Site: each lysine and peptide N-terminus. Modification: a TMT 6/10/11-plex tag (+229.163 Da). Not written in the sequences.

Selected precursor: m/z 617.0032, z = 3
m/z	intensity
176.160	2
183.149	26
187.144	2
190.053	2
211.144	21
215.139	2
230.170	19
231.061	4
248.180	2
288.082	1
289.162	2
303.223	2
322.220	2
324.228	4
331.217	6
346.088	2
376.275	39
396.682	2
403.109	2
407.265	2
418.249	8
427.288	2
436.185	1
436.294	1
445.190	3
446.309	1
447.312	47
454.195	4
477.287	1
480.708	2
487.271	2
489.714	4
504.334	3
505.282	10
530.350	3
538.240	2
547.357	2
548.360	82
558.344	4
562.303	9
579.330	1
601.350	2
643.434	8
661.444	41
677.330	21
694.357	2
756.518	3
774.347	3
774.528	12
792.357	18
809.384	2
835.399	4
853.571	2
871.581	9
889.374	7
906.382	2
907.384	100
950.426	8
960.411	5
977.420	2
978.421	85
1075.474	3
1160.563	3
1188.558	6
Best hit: TSSGDDDAPLLTAK (prob. 99%)
Share of listed intensity explained: 92%
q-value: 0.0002
Stretches of unproven order: none
Matched peaks:
376.275 → y1
447.312 → y2
548.360 → y3
661.444 → y4
774.528 → y5
871.581 → y6
436.294 → y6++
331.217 → b1
418.249 → b2
505.282 → b3
562.303 → b4
677.330 → b5
792.357 → b6
907.384 → b7
978.421 → b8
1075.474 → b9
1188.558 → b10
530.350 → y3-H2O
643.434 → y4-H2O
322.220 → y4-H2O++
756.518 → y5-H2O
853.571 → y6-H2O
427.288 → y6-H2O++
487.271 → b3-H2O
774.347 → b6-H2O
889.374 → b7-H2O
960.411 → b8-H2O
303.223 → a1
477.287 → a3
950.426 → a8
1160.563 → a10
183.149 → internal-PL-CO
187.144 → internal-LT-CO
211.144 → internal-PL
215.139 → internal-LT
231.061 → internal-DD
288.082 → internal-GDD
324.228 → internal-PLL
346.088 → internal-DDD
403.109 → internal-GDDD
230.170 → intact tag

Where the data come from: Sample: Drosophila melanogaster. The sample: run type: fraction series; strain: w1118; material: thorax (skeletal muscle), male; mixed conditions: age 1 week and 8 weeks; fraction: 8. The peptides result from digestion with trypsin. These are HCD spectra acquired on Orbitrap Fusion.